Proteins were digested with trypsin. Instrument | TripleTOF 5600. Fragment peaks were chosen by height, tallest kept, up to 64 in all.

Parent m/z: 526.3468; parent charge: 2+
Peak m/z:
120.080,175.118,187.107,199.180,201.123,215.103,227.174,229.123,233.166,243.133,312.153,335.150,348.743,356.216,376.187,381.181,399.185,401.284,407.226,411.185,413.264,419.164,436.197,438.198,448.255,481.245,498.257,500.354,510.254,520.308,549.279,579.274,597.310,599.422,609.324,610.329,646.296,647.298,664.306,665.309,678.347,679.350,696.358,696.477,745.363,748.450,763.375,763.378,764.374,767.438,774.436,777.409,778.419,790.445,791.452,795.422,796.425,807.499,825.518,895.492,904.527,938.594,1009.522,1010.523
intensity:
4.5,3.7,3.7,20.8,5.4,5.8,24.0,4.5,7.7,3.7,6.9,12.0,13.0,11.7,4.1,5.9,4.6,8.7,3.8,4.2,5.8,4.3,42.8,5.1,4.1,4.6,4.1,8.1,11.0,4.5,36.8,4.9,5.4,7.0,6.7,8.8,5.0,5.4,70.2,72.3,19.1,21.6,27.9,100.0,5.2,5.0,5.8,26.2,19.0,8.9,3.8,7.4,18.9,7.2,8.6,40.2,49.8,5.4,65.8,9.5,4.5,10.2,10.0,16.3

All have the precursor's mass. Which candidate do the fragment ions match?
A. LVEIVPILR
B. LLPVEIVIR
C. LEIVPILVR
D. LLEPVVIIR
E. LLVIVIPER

D, peptide LLEPVVIIR. b and y ions that find a matching peak: 3 for A, 6 for B, 7 for C, 11 for D and 5 for E.

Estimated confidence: secure
Fragment annotation:
175.118  y1
401.284  y3
500.354  y4
599.422  y5
696.477  y6
348.743  y6 2+
825.518  y7
413.264  y7 2+
938.594  y8
227.174  b2
356.216  b3
807.499  y7-H2O
199.180  a2